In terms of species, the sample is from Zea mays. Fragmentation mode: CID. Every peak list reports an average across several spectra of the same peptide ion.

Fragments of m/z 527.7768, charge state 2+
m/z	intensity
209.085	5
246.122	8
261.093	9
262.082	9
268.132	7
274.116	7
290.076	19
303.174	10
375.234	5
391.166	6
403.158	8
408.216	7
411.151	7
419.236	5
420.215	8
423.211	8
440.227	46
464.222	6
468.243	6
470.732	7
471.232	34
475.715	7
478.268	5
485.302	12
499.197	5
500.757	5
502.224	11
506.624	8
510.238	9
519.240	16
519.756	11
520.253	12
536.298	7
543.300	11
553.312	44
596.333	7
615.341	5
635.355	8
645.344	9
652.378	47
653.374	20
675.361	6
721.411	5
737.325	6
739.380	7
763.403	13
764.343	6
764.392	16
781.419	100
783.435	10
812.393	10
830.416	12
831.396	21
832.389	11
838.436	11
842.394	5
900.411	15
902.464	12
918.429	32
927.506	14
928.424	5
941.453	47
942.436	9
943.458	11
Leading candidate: LC(cam)EVLHQR (99%)
PTMs: carbamidomethylation on C2 | Molecular formula: C44H75N15O13S | Calculated monoisotopic mass: 1053.5389 Da | Matched intensity: 55% | Residues the ladder does not order: Q7-R8
Fragment ions:
303.174 → y2
440.227 → y3
553.312 → y4
652.378 → y5
781.419 → y6
941.453 → y7
471.232 → y7(2+)
274.116 → b2
403.158 → b3
502.224 → b4
423.211 → y3-NH3
536.298 → y4-NH3
635.355 → y5-NH3
763.403 → y6-H2O
764.392 → y6-NH3
246.122 → a2
519.240 → prec-NH3(2+)
262.082 → internal C(cam)E-CO
290.076 → internal C(cam)E
478.268 → internal VLHQ
653.374 → y5 isotope